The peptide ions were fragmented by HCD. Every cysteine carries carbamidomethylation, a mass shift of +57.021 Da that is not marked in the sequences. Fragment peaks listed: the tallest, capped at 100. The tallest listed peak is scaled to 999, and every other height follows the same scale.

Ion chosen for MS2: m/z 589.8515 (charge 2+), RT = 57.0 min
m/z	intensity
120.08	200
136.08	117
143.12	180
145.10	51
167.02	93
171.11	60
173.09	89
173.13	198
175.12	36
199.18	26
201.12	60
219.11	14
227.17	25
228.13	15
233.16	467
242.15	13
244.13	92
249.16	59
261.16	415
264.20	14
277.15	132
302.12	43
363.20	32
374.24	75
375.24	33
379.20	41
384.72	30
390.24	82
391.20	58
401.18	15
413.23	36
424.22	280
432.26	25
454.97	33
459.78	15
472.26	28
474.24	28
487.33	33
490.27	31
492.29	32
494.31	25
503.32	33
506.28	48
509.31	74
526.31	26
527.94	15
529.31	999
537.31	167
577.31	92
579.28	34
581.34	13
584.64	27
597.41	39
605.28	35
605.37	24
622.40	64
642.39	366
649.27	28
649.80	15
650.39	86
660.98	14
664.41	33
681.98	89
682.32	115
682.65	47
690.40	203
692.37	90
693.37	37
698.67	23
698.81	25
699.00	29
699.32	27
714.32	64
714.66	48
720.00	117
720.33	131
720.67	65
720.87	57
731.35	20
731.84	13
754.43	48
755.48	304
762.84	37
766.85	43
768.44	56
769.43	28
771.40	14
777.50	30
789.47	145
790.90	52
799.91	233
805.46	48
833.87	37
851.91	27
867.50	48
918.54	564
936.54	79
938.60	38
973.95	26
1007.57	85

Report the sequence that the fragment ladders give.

The precursor's neutral mass is 1177.688 Da, given m/z 589.8515 and charge 2+.

y-ion series, C-terminus onward, starting at 19.018 (water plus a proton):
y1 175.12: +156.10 = R
y3 375.24: +200.12 = a gap that may be L/I + S, or T + V (this step gives no order)
y4 432.26: +57.02 = G
y5 529.31: +97.05 = P
y6 642.39: +113.08 = L/I
y7 755.48: +113.09 = L/I
y8 918.54: +163.06 = Y
The whole peptide (MH+) lies 260.16 above the last y ion, matching a gap that may be F + L/I (this step gives no order)

Reading the b ions from the N-terminus, with a proton (1.007) as the start:
b2 261.16: +260.15 = a gap that may be F + L/I (this step gives no order)
b3 424.22: +163.06 = Y
b4 537.31: +113.09 = L/I
b5 650.39: +113.08 = L/I

These steps get as far as [260.15 Da]YLLPG[200.12 Da]R, leaving the gaps open. Read L as L or I.

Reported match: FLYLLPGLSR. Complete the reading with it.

The gap of 260.15 is FL, calculated 260.152.
The gap of 200.12 is LS, calculated 200.116.
Its calculated mass is 1177.686 Da, and the precursor gives 1177.688.

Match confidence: secure
Identified fragments: y1 (175.12), y3 (375.24), y4 (432.26), y5 (529.31), y6 (642.39), y7 (755.48), y8 (918.54), y8(2+) (459.78), b2 (261.16), b3 (424.22), b4 (537.31), b5 (650.39), a2 (233.16), a4 (509.31), a5 (622.40), prec-17(2+) (581.34), int GL-28 (143.12), int GL (171.11), int LS-28 (173.13), int LL-28 (199.18), int LS (201.12), int LL (227.17), int LY-28 (249.16), int LY (277.15), int LYL (390.24), int LYLL (503.32), immonium F (120.08), immonium Y (136.08)